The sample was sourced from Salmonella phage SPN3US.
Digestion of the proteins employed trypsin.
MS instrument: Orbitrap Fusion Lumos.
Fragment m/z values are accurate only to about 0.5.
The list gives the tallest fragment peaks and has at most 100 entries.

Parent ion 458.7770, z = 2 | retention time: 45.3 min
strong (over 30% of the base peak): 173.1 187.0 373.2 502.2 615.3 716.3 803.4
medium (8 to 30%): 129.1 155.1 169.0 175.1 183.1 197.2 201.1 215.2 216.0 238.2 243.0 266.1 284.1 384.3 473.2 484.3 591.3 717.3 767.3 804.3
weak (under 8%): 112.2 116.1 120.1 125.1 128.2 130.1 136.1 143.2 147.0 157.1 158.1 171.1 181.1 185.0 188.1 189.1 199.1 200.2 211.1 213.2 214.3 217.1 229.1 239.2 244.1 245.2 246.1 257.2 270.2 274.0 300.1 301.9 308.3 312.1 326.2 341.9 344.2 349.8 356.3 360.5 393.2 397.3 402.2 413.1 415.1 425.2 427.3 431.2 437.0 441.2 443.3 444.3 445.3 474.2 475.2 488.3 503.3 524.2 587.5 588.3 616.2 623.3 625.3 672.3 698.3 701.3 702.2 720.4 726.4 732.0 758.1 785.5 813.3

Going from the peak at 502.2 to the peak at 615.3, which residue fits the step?
The observed gap, 113.1, agrees with the residue mass of leucine or isoleucine (L/I), 113.1.

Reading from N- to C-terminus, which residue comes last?
Arginine, i.e. R.

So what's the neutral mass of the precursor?
That works out to 915.539 Da: (m/z − 1.00728) × 2.

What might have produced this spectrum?
LSTLEVVR
Chance of being right: 99%

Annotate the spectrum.
157.1 y1-H2O, 173.1 a2, 175.1 y1, 183.1 b2-H2O, 201.1 b2, 284.1 b3-H2O, 373.2 y3, 415.1 b4, 484.3 y4-H2O, 502.2 y4, 503.3 y4 isotope, 615.3 y5, 616.2 y5 isotope, 625.3 b6-H2O, 698.3 y6-H2O, 716.3 y6, 717.3 y6 isotope, 803.4 y7, 804.3 y7 isotope

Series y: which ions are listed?
y1, y3, y4, y5, y6 and y7.